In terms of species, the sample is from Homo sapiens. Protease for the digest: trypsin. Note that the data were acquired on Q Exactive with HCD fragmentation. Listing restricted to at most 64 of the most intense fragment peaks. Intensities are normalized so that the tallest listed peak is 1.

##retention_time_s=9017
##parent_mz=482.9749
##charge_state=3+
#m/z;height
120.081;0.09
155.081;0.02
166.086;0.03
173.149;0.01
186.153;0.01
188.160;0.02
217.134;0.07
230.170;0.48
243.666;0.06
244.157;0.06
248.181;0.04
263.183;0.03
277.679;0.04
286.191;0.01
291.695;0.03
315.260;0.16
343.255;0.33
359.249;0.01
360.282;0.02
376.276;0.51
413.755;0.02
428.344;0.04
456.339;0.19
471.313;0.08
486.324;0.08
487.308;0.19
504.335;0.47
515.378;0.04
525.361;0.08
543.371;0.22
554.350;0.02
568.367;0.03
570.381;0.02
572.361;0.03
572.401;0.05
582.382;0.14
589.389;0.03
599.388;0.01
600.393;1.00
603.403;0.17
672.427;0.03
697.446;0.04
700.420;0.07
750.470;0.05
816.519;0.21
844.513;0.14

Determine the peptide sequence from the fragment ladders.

Precursor record: m/z 482.9749 | charge 3+ | neutral mass 1445.903 Da.

Beginning at water plus a proton (19.018), read the y ions from the C-terminus:
y1 376.276: +357.258 = K(+229.16)
y2 504.335: +128.059 = Q
y3 603.403: +99.068 = V
y4 750.470: +147.067 = F
End of the y ladder to MH+: 696.44 = residues not identified by this step

Beginning at a proton (1.007), read the b ions from the N-terminus:
b1 343.255: +342.248 = L/I with the terminal +229.16
b2 456.339: +113.084 = L/I
b3 543.371: +87.032 = S
b4 600.393: +57.022 = G
b5 697.446: +97.053 = P
b6 844.513: +147.067 = F
The last b ion falls 584.39 short of MH+ minus water, which corresponds to residues not identified by this step

So the match is (+229.16)-ILSGPFVQK(+229.16), and its mass works out to 1445.901 Da. These steps cannot tell L from I.

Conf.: very strong
Peak assignments:
mz,ion
120.081,immonium F
155.081,int. GP
230.170,intact tag
244.157,y2-NH3^2+
315.260,a1
343.255,b1
359.249,y1-NH3
376.276,y1
428.344,a2
456.339,b2
486.324,y2-H2O
487.308,y2-NH3
504.335,y2
515.378,a3
525.361,b3-H2O
543.371,b3
572.401,a4
582.382,b4-H2O
600.393,b4
603.403,y3
697.446,b5
750.470,y4
816.519,a6
844.513,b6